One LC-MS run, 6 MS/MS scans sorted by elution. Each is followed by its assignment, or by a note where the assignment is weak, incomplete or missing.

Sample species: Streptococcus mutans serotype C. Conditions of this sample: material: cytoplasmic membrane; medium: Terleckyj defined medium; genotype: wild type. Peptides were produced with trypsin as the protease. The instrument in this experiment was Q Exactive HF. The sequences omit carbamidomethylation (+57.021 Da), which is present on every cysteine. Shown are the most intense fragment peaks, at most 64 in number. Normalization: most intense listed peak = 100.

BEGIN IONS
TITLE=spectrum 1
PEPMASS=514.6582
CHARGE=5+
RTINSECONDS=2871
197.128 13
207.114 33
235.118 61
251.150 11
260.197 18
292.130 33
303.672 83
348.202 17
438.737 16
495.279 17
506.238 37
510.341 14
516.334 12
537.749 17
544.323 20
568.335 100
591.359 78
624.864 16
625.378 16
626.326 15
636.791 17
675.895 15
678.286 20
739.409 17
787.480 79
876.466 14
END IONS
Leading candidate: RAYDGDKGPNTGGMGAYAPVPHLPK
Reliability: 60%
Next best: none in contention
Ion assignments:
292.130	int. GAY
348.202	int. PHL
506.238	b4
537.749	b10++
544.323	int. PVPHL
591.359	y5
678.286	b6
787.480	y7

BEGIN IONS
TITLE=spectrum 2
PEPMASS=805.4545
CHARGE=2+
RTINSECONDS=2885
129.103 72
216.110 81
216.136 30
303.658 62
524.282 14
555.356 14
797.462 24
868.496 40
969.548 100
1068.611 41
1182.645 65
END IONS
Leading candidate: EGLKNVTAGANPIGIR
Reliability: 90%
Next best: none in contention
Calculated mass: 1608.8948 Da
Protein: Chaperonin GroEL (groEL, Q8CWW6)
Ion assignments:
524.282	b5-H2O
555.356	y5
797.462	y8
868.496	y9
969.548	y10
1068.611	y11
1182.645	y12

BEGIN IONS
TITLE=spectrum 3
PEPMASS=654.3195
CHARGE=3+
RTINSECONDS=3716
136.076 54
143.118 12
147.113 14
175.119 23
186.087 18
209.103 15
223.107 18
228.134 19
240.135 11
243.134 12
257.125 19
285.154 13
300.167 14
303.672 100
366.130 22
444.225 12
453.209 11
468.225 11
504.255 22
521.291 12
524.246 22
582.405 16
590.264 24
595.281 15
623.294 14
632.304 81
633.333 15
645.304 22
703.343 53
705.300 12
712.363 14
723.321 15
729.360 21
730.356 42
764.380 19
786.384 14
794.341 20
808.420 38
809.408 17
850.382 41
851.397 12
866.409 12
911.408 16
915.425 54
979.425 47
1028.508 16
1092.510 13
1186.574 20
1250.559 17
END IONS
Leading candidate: AANAGGVAVSALEM(ox)AQNSQR
Reliability: 90%
Next best: none in contention
Calculated mass: 1959.9432 Da
Protein: Glutamate dehydrogenase (gdhA, A0AAX1K488)
Ion assignments:
175.119	y1
186.087	int. AGG
228.134	int. GVA
257.125	b3
285.154	int. AGGV
504.255	y4
524.246	b7-NH3
595.281	b8-NH3
632.304	y5
703.343	y6
786.384	y7-CH4SO
850.382	y7
915.425	y8-CH4SO
979.425	y8
1028.508	y9-CH4SO
1092.510	y9
1186.574	y11-CH4SO

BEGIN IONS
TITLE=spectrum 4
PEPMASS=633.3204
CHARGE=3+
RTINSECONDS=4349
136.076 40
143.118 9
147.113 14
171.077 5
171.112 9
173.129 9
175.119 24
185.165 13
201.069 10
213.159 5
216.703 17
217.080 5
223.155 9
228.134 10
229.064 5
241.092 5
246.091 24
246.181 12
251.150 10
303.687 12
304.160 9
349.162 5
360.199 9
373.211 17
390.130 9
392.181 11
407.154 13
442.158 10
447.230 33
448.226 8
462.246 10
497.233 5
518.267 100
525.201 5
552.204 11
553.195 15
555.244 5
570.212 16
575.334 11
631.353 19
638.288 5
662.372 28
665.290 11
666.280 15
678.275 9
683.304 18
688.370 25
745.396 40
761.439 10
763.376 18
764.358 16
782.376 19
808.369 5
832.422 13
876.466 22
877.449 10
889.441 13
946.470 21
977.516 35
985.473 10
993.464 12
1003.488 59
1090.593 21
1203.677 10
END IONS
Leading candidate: QYDYIVIGGGSGGIASANR
Reliability: 99%
Next best: none in contention
Calculated mass: 1896.9330 Da
Ion assignments:
136.076	imm. Y
143.118	int. IG-CO
171.112	int. IG
175.119	y1
185.165	int. IV-CO
213.159	int. IV
228.134	int. IGG
360.199	y3
390.130	b3-NH3
392.181	int. DYI
407.154	b3
442.158	int. YDY
447.230	y4
518.267	y5
552.204	b4-H2O
553.195	b4-NH3
555.244	int. YDYI
570.212	b4
631.353	y6
665.290	b5-H2O
666.280	b5-NH3
683.304	b5
688.370	y7
745.396	y8
764.358	b6-H2O
782.376	b6
832.422	y9
877.449	b7-H2O
889.441	y10
946.470	y11
985.473	y12-H2O
1003.488	y12

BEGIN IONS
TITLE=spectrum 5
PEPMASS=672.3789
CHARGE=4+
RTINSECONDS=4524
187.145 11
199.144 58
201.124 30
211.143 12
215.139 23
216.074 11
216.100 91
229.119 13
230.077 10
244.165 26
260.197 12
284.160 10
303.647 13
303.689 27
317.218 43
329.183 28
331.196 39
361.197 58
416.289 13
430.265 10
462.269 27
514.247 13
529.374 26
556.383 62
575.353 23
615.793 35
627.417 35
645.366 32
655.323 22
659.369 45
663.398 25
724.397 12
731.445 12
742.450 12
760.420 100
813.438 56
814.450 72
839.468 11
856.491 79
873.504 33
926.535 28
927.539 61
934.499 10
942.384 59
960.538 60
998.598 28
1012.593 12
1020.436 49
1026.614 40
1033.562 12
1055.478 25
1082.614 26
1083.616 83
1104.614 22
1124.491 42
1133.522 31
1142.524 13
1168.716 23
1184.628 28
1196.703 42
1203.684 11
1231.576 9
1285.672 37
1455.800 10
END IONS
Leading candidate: VVTNLQALGHVVAVTGDGVNDAPALKK
Reliability: 90%
Next best: none in contention
Calculated mass: 2685.4814 Da
Protein: Cation-transporting P-type ATPase (IGS65_000915, A0AAX1K2Q8)
Ion assignments:
199.144	b2
556.383	y5
627.417	y6
742.450	y7
839.468	y8-NH3
856.491	y8
1012.593	y10
1033.562	b10
1184.628	y12
1285.672	y13
1455.800	y15
Probably co-isolated: RVTEVLDLVGLK/2 at m/z 671.41, with y2 260.197, y3 317.218, y4 416.289, y5 529.374, b8 926.535

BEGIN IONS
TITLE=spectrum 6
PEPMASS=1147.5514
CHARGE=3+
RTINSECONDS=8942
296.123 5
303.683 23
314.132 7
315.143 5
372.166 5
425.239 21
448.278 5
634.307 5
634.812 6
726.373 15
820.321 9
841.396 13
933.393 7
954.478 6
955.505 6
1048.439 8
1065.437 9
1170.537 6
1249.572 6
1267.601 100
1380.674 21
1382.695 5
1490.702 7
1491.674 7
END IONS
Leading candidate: NSDGDTFTLNPIVDISGWQLPSEIDYDTLSK
Reliability: 90%
Next best: none in contention
Calculated mass: 3439.6307 Da
Protein: Glycoside hydrolase family 25 protein (IGS65_004515, A0AAX1K624)
Ion assignments:
296.123	int. PSE-H2O
314.132	int. PSE
315.143	int. WQ
372.166	int. GWQ
425.239	int. PIVD
448.278	y4
634.307	y11++
634.812	y11++ M+1
726.373	y6
820.321	b8-H2O
841.396	y7
933.393	b9-H2O
954.478	y8
1048.439	b10-NH3
1065.437	b10
1170.537	y10
1249.572	y11-H2O
1267.601	y11
1380.674	y12